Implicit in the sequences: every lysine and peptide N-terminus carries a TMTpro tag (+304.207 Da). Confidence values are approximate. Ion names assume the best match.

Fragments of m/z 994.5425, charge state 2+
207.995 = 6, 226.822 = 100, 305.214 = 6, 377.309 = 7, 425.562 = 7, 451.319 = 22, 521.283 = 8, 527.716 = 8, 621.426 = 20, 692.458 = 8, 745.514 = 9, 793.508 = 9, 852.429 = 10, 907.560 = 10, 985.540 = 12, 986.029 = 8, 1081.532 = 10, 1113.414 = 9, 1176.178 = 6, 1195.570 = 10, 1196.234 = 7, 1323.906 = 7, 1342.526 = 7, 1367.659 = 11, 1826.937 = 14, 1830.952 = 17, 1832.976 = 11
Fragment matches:
- y(1), 451.32
- y(3), 621.43
- y(4), 692.46
- y(5), 793.51
- y(6), 907.56
- b(2), 521.28
- b(5), 852.43
- b(7), 1081.53
- b(8), 1195.57
- b(10), 1367.66
- precursor-H2O^2, 985.54
- precursor-NH3^2, 986.03
- tag ion, 305.21
Top candidate: SETTETQNTAGLK
Posterior probability: 0.99
Elemental formula: C71[13C]14H144N18[15N]4O31; Monoisotopic mass: 1987.0719 Da; Precursor mass error: -0.7 ppm; Matched intensity: 40%; Cleavages seen: 7 of 12; From protein: Large ribosomal subunit protein uL3 (rplC, Q6MJ15); Residues: 2-14; Measured neutral mass: 1987.070 Da

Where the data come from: The sample originates from Bdellovibrio bacteriovorus HD100. The sample: strain: HD100 and K-12 MG1655; material: cell pellet; genotype: wild type; medium: Ca/HEPES buffer. Digestion enzyme: trypsin. MS/MS acquired on Orbitrap Fusion Lumos.